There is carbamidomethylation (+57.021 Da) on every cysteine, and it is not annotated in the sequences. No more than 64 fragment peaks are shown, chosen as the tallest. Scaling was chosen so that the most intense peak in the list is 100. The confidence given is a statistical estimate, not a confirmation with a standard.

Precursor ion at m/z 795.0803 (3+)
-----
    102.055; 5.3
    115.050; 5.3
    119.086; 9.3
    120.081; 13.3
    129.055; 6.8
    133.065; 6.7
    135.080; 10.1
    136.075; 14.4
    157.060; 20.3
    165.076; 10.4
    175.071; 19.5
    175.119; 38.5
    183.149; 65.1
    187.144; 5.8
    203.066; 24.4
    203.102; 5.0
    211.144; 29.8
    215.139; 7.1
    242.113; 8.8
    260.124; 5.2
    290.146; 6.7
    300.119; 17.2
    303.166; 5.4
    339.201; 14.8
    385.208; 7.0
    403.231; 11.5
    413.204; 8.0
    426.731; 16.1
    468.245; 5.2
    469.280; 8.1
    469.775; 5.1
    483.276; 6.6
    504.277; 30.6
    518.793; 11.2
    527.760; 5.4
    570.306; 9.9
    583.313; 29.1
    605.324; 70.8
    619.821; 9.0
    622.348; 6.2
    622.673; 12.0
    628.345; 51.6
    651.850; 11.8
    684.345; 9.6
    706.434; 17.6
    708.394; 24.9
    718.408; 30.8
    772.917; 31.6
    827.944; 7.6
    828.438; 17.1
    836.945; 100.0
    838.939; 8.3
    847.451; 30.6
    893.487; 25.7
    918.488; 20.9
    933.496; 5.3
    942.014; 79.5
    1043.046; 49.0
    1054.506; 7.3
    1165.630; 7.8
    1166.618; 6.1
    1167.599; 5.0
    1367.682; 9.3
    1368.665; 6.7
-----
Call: (ac)-QKSDPIQEIRDLAEITTLDR [0.90]
PTMs: acetylation on the N-terminus
Calculated mass: 2382.2391 Da
Error: -8.4 ppm
Share of listed intensity explained: 70%
Bond coverage: 15 of 19
Source protein: Endoplasmic reticulum resident protein 44 (ERP44, Q9BS26)
Residues: 139-158
Organism: Homo sapiens
Neutral mass: 2382.219 Da
Fragment annotation:
- y14^2, 836.945
- y16^2, 942.014
- y5, 605.324
- int. PI-28, 183.149
- y18^2, 1043.046
- y1, 175.119
- y13^2, 772.917
- y6, 718.408
- y7, 847.451
- y4, 504.277
- int. PI, 211.144
- y15^2, 893.487
- y12^2, 708.394
- int. SD, 203.066
- y8, 918.488
- int. SD-28, 175.071
- int. SDP, 300.119
- y14-17^2, 828.438
- int. PIQ, 339.201
- y11^2, 651.850
- y3, 403.231
- b4-18^2, 242.113
- int. SDPI, 413.204
- y14-18^2, 827.944
- int. IT, 215.139
- y2, 290.146
- int. IT-28, 187.144
- y5^2, 303.166
- immonium E, 102.055
- y16-17^2, 933.496
- int. PIQE, 468.245
- int. TT, 203.102

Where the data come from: Source species: Homo sapiens. Fragmented using HCD.